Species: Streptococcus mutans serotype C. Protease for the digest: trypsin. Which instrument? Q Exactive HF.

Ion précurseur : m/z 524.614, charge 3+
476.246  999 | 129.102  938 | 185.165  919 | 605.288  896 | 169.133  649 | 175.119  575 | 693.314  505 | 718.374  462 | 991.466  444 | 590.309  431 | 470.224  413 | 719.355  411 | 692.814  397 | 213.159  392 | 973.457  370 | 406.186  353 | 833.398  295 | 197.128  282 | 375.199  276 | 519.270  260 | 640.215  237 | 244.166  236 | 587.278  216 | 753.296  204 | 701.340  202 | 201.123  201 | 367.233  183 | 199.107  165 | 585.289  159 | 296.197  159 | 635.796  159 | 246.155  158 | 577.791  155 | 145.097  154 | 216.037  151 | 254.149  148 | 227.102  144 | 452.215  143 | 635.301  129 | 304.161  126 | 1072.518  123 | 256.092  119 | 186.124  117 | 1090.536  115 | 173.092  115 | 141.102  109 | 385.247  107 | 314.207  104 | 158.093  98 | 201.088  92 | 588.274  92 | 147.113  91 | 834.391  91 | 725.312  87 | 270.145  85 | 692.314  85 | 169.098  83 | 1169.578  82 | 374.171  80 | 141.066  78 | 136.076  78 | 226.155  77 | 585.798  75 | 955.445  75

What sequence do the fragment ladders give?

The 3+ precursor at m/z 524.614 corresponds to a neutral mass of 1570.820 Da.

y series from the C-terminal end, starting value H2O + H+ (19.018):
y1 175.119: +156.101 = R
y2 304.161: +129.042 = E
y3 375.199: +71.038 = A
y4 476.246: +101.047 = T
y5 605.288: +129.042 = E
y6 718.374: +113.086 = L/I
y7 833.398: +115.024 = D
y9 991.466: +158.068 = a gap that may be A + S, or G + T (this step gives no order)
y10 1090.536: +99.070 = V
End of the y ladder to MH+: 481.29 = residues not identified by this step

Here is the b series, read from the N-terminus and starting from a proton (1.007):
b2 213.159: +212.152 = a gap that may be L/I + V (this step gives no order)
b3 314.207: +101.048 = T
b4 385.247: +71.040 = A

Across the two ladders, b 385.247 to the complement of y 1090.536: 97.05 = P

Sequence with mass gaps: [gap 212.152]TAPV[gap 158.068]DLETAER. L stands for leucine or isoleucine, which have the same mass.

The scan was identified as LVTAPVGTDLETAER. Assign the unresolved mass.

LV weighs 212.152, for the gap of 212.152.
GT weighs 158.069, for the gap of 158.068.
Its calculated mass is 1570.820 Da, and the precursor gives 1570.820.

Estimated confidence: secure
Assigned peaks:
mz,ion
476.246,y4
185.165,a2
605.288,y5
169.133,internal PV-CO
175.119,y1
718.374,y6
991.466,y9
470.224,internal PVGTD
213.159,b2
973.457,y9-H2O
833.398,y7
197.128,internal PV
375.199,y3
587.278,y5-H2O
701.340,y6-NH3
201.123,internal VT
367.233,b4-H2O
585.289,y11-H2O(2+)
296.197,b3-H2O
145.097,internal TA-CO
254.149,internal PVG
304.161,y2
1072.518,y10-H2O
1090.536,y10
173.092,internal TA
141.102,internal AP-CO
385.247,b4
314.207,b3
158.093,y1-NH3
201.088,internal AE
270.145,internal TAP
169.098,internal AP
1169.578,y11-H2O